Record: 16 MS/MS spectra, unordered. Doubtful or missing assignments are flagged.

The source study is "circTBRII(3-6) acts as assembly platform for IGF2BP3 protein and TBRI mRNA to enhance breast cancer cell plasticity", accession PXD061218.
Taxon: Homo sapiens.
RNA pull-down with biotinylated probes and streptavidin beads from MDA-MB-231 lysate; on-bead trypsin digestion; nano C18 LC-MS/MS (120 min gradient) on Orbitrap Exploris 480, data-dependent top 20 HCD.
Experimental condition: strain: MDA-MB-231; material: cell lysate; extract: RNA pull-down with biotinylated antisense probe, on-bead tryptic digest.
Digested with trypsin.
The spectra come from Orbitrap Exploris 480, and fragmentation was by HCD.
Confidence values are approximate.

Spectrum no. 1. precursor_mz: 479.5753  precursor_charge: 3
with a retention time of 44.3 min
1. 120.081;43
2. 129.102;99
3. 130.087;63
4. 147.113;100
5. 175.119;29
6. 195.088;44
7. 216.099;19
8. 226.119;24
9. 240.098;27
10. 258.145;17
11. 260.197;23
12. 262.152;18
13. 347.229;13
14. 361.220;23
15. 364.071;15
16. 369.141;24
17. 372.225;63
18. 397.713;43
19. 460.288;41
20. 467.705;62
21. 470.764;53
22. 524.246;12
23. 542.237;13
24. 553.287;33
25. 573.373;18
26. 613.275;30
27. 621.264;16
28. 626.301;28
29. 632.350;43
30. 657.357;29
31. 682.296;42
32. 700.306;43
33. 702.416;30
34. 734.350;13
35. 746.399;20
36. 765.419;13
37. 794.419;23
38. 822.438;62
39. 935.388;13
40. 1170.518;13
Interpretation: unidentified

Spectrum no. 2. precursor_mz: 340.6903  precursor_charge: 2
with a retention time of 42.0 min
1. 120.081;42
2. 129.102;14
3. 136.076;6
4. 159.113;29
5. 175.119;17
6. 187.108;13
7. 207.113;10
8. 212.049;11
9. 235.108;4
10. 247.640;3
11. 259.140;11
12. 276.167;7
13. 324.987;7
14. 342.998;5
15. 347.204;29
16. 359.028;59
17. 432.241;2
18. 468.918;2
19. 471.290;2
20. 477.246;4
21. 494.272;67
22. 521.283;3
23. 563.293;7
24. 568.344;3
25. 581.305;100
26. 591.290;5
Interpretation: none found

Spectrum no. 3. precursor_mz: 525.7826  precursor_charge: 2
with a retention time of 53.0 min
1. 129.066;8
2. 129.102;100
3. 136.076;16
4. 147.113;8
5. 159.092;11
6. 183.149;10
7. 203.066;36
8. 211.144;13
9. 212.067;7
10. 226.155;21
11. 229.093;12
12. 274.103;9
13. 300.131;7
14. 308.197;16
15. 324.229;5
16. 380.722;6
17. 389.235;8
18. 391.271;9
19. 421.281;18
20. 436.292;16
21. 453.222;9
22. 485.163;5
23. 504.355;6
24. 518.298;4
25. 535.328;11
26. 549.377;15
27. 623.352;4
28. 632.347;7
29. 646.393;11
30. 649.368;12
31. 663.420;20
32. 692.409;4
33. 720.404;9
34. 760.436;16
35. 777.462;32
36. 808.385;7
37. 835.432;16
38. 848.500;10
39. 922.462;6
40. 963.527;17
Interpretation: no reliable match

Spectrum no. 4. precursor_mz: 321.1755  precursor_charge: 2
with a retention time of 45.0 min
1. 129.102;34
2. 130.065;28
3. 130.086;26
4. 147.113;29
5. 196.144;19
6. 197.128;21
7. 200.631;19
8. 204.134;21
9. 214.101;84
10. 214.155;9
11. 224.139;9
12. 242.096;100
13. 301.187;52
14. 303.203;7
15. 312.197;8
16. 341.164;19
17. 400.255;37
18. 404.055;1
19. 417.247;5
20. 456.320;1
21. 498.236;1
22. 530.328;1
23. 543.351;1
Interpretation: not identified

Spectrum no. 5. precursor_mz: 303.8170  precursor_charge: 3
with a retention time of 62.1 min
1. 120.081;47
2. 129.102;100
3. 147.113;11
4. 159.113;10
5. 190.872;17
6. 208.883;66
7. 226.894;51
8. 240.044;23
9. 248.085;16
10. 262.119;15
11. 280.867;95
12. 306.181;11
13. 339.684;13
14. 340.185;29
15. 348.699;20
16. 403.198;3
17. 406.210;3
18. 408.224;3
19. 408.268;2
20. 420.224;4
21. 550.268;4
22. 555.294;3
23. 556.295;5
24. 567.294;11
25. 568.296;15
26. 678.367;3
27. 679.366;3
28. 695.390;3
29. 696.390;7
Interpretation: unassigned

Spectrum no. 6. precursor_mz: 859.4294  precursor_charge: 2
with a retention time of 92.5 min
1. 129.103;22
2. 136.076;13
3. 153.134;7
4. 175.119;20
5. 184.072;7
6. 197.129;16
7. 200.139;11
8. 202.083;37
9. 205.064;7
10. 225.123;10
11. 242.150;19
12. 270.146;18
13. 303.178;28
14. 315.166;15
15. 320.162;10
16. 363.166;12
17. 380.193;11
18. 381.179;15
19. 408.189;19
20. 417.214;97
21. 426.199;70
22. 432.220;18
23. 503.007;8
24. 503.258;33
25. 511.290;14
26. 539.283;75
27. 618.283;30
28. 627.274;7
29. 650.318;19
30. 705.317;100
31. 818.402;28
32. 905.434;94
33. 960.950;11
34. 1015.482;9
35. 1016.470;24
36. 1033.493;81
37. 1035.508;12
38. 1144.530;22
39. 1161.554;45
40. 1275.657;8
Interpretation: unknown

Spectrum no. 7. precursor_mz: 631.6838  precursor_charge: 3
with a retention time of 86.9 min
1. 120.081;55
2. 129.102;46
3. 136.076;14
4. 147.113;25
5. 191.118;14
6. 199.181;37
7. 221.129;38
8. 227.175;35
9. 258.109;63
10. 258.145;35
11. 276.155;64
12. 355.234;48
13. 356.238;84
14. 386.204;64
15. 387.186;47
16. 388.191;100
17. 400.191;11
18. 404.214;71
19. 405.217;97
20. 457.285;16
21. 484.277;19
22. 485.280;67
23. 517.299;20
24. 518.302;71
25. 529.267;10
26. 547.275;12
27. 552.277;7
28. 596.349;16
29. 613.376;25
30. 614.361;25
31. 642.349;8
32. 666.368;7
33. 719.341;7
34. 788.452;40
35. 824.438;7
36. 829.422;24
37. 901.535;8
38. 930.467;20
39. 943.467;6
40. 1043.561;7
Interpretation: unknown

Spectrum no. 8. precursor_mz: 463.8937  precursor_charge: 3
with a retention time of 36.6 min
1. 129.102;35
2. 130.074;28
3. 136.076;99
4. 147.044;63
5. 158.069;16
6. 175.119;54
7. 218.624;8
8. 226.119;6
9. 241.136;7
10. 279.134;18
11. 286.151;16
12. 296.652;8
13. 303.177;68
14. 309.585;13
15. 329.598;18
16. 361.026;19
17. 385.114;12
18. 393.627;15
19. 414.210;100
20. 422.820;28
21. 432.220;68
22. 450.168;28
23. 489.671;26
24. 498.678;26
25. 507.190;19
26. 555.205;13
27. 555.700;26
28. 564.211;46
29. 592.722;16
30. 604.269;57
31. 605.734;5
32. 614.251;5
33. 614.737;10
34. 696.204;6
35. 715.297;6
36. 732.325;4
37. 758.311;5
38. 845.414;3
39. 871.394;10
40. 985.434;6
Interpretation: no reliable match

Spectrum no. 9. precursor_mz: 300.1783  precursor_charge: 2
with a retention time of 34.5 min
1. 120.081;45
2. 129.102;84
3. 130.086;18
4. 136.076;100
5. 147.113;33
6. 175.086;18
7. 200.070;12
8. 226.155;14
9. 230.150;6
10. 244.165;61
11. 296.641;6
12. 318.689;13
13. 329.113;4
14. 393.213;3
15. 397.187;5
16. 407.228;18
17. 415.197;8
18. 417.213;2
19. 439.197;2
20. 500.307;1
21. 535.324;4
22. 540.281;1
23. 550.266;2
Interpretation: unknown

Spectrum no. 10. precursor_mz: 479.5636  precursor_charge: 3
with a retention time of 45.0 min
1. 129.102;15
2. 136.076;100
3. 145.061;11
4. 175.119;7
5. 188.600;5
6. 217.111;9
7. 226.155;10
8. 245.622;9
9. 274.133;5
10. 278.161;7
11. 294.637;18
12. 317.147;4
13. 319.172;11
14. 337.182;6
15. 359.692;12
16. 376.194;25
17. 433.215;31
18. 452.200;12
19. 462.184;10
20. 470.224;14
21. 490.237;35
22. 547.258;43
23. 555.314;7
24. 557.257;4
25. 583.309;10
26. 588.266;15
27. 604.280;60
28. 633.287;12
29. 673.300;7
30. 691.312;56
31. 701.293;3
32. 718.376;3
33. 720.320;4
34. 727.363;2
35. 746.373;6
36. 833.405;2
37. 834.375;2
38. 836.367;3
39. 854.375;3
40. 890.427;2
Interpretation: RPEFM[Oxidation]RGGGSGGGR
Certainty: 0.90
Other possibilities: none in contention
Formula: C57H93N23O19S
Theoretical neutral mass: 1435.6739 Da
Share of listed intensity explained: 34%
Residues whose order the peaks leave open: R1-R6, S10-G13
Peaks accounted for: y1+ (175.12) | y5++ (217.11) | y6++ (245.62) | y7++ (274.13) | y5+ (433.22) | y6+ (490.24) | y7+ (547.26) | y8+ (604.28) | b6+ (833.41) | b7+ (890.43)

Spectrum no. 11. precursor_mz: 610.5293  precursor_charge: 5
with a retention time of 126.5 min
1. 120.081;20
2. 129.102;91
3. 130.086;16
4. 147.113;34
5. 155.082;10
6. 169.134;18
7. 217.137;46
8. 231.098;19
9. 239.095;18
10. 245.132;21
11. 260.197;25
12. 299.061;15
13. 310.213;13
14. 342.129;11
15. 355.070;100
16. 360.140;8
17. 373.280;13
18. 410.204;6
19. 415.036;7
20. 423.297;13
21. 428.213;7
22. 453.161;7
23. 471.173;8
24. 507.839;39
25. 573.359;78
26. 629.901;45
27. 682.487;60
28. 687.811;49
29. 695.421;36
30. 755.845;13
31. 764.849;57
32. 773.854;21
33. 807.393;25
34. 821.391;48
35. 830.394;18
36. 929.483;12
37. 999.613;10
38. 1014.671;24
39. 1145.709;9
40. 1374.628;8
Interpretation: EETEELKRFDDPGLMLMGFKPLVLLK
Certainty: 0.90
Other possibilities: none in contention
Formula: C139H226N32O40S2
Theoretical neutral mass: 3047.6076 Da
Share of listed intensity explained: 78%
Residues whose order the peaks leave open: E1-T3, E4-G13, G18-K20, P21-V23
Peaks accounted for: imm. F (120.08) | y1-H2O+ (129.10) | y1-NH3+ (130.09) | y1+ (147.11) | internal-PG (155.08) | internal-LM-CO (217.14) | a2+ (231.10) | internal-LM (245.13) | y2+ (260.20) | internal-PLV (310.21) | b3-H2O+ (342.13) | b3+ (360.14) | y3+ (373.28) | internal-PLVL (423.30) | b4-H2O+ (471.17) | y9++ (507.84) | y10++ (573.36) | y11++ (629.90) | y6+ (682.49) | b11-H2O++ (687.81) | y12++ (695.42) | b13-H2O++ (764.85) | b13++ (773.85) | b14-H2O++ (821.39) | b14++ (830.39) | y9+ (1014.67) | y10+ (1145.71) | b11-H2O+ (1374.63)

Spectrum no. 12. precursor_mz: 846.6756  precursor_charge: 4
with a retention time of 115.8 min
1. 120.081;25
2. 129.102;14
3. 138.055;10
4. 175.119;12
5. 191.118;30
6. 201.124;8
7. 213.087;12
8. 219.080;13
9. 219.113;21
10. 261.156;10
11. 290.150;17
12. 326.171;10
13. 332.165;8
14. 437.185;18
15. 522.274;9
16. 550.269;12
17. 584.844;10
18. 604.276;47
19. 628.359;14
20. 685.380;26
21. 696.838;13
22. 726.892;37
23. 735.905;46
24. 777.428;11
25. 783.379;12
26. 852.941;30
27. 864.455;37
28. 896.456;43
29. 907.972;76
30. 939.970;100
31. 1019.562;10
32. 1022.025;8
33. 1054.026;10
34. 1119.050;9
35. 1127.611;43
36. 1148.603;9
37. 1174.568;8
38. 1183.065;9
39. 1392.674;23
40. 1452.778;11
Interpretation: AFAM[Oxidation]IIDKLEEDISSSM[Oxidation]TNSTAASRPPVTLR
Certainty: 0.99
Other possibilities: none in contention
Formula: C143H239N39O51S2
Theoretical neutral mass: 3382.6749 Da
Share of listed intensity explained: 73%
Residues whose order the peaks leave open: A1-F2, I6-L9, S16-M17, T21-L30
Peaks accounted for: imm. F (120.08) | y1+ (175.12) | a2+ (191.12) | internal-IS (201.12) | internal-AM[Oxidation] (219.08) | b2+ (219.11) | b3+ (290.15) | internal-AM[Oxidation]I (332.17) | b4+ (437.19) | a5+ (522.27) | b5+ (550.27) | y11++ (584.84) | y12++ (628.36) | y13++ (685.38) | b12++ (696.84) | y14++ (735.91) | y16++ (852.94) | y17-CH4SO++ (864.46) | y17++ (896.46) | y18-CH4SO++ (907.97) | y18++ (939.97) | b9+ (1019.56) | y20-CH4SO++ (1022.03) | y20++ (1054.03) | b10+ (1148.60) | y22++ (1183.07) | b12+ (1392.67)

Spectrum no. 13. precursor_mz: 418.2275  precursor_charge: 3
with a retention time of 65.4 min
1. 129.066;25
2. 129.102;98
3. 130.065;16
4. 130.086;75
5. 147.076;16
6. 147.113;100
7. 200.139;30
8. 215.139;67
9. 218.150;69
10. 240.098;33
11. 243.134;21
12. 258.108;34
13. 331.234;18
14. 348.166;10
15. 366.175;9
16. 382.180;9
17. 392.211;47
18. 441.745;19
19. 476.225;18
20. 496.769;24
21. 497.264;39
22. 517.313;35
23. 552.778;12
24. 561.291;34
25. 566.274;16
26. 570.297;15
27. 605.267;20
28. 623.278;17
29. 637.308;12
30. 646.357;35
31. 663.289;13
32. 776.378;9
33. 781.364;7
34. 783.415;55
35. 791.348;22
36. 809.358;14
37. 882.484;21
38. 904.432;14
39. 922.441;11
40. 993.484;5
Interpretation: LEQVHEWLAK
Certainty: 0.99
Other possibilities: none in contention
Formula: C58H89N15O16
Theoretical neutral mass: 1251.6612 Da
Share of listed intensity explained: 81%
Residues whose order the peaks leave open: none
Peaks accounted for: y1-H2O+ (129.10) | y1-NH3+ (130.09) | y1+ (147.11) | y2-H2O+ (200.14) | a2+ (215.14) | y2+ (218.15) | internal-EQ-H2O (240.10) | b2+ (243.13) | internal-EQ (258.11) | y3+ (331.23) | internal-VHE-H2O (348.17) | internal-VHE (366.18) | y6++ (392.21) | y7++ (441.75) | y8-H2O++ (496.77) | y8-NH3++ (497.26) | y4+ (517.31) | y9-H2O++ (561.29) | internal-HEWL (566.27) | y9++ (570.30) | y5+ (646.36) | y6+ (783.42) | y7+ (882.48) | b7-H2O+ (904.43) | b7+ (922.44)

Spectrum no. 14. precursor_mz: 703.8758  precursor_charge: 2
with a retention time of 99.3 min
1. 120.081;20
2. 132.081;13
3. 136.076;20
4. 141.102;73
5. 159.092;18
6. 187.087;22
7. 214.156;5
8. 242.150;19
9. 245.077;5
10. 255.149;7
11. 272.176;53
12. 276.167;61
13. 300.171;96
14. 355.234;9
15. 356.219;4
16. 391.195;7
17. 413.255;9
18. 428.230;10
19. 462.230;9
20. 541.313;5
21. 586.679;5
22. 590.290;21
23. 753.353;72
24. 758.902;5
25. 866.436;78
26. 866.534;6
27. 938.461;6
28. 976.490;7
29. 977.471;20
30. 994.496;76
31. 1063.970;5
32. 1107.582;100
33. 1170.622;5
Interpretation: LWLQLYQADTR
Certainty: 0.99
Other possibilities: none in contention
Formula: C65H99N17O18
Theoretical neutral mass: 1405.7354 Da
Share of listed intensity explained: 80%
Residues whose order the peaks leave open: L1-W2, T10-R11
Peaks accounted for: imm. Y (136.08) | imm. W (159.09) | internal-LQ-CO (214.16) | internal-LQ (242.15) | a2+ (272.18) | y2+ (276.17) | b2+ (300.17) | internal-LQL (355.23) | y3+ (391.20) | b3+ (413.26) | internal-WLQ (428.23) | y4+ (462.23) | b4+ (541.31) | y5+ (590.29) | y6+ (753.35) | y7+ (866.44) | y8-H2O+ (976.49) | y8-NH3+ (977.47) | y8+ (994.50) | y9+ (1107.58)

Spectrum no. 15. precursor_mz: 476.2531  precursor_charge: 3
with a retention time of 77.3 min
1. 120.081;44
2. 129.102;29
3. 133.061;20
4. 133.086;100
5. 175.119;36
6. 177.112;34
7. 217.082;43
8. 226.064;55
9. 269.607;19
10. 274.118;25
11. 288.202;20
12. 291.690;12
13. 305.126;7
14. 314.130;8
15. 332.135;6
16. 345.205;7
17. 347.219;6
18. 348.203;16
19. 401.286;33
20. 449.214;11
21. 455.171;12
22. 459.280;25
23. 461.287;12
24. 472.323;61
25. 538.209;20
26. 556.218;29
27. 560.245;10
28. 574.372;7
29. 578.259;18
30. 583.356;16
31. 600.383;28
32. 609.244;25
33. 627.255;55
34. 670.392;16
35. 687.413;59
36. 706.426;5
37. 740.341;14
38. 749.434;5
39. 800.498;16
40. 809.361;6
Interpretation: DPDEVARLWGIR
Certainty: 0.85
Other possibilities: none in contention
Formula: C63H99N19O19
Theoretical neutral mass: 1425.7365 Da
Share of listed intensity explained: 21%
Residues whose order the peaks leave open: D1-V5, R7-G10
Peaks accounted for: y1+ (175.12) | y2+ (288.20) | b5-H2O+ (538.21) | b5+ (556.22) | b6-H2O+ (609.24) | b6+ (627.26) | y6+ (800.50)

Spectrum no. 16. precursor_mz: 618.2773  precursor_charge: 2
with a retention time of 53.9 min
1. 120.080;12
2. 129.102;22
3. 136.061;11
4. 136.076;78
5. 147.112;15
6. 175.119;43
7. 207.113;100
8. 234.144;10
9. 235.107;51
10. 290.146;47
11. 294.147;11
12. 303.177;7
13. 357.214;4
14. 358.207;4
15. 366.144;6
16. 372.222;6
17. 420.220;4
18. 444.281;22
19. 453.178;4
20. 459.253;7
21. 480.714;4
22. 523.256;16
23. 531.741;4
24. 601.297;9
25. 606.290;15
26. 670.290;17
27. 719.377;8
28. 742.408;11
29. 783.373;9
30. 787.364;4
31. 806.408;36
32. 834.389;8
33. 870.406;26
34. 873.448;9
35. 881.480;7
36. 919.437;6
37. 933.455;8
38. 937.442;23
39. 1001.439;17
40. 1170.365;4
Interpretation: AYMSIM[Oxidation]TQM[Oxidation]K
Certainty: 0.99
Other possibilities: none in contention
Formula: C51H86N12O17S3
Theoretical neutral mass: 1234.5396 Da
Share of listed intensity explained: 66%
Residues whose order the peaks leave open: A1-Y2, T7-Q8
Peaks accounted for: y1-H2O+ (129.10) | imm. Y (136.08) | y1+ (147.11) | a2+ (207.11) | b2+ (235.11) | y2+ (294.15) | y3-CH4SO+ (358.21) | b3+ (366.14) | b4+ (453.18) | y4-CH4SO+ (459.25) | y4+ (523.26) | y5-CH4SO+ (606.29) | y5+ (670.29) | y6-CH4SO+ (719.38) | y6+ (783.37) | y7-CH4SO+ (806.41) | y7+ (870.41) | y8-CH4SO+ (937.44) | y8+ (1001.44)